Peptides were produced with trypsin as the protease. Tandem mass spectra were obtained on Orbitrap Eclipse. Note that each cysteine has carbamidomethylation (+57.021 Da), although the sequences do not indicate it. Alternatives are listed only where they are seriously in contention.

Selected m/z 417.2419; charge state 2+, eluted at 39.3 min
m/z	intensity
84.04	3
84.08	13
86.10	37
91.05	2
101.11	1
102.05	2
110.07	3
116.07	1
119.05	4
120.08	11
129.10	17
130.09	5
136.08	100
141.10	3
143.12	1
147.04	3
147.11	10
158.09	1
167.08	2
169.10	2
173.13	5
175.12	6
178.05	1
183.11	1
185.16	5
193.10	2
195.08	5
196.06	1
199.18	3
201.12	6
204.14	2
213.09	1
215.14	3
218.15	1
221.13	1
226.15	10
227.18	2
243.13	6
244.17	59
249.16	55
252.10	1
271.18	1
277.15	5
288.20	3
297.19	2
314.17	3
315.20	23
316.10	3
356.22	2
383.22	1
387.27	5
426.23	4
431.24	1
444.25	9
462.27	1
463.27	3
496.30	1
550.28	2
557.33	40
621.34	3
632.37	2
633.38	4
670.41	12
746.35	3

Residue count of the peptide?
Length: 7 residues.

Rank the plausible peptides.
1. YILEAPK - confident, 98%

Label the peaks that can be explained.
147.11 is y1 +K | 244.17 is y2 +P | 315.20 is y3 +A | 444.25 is y4 +E | 557.33 is y5 +L | 670.41 is y6 +I | 277.15 is b2 +YI | 129.10 is y1-H2O | 130.09 is y1-NH3 | 226.15 is y2-H2O | 297.19 is y3-H2O | 426.23 is y4-H2O | 249.16 is a2 | 141.10 is internal AP-CO | 169.10 is internal AP | 199.18 is internal IL-CO | 215.14 is internal LE-CO | 227.18 is internal IL | 243.13 is internal LE | 314.17 is internal LEA | 356.22 is internal ILE | 84.04 is imm(E-H2O) | 84.08 is imm(K-NH3) | 86.10 is imm(L/I) | 101.11 is imm(K) | 102.05 is imm(E) | 136.08 is imm(Y)

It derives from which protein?
Uncharacterized protein (KIW84_043425, A0A9D5ARS8, Pisum sativum), residues 323 to 329 (other genes whose proteins hold it: 1).

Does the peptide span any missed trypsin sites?
None present.

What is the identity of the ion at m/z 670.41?
m/z 670.41 is y6: the last 6 residues (ILEAPK), charge 1+.

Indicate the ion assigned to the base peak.
What appears at m/z 136.08 is imm(Y), namely the immonium ion of tyrosine.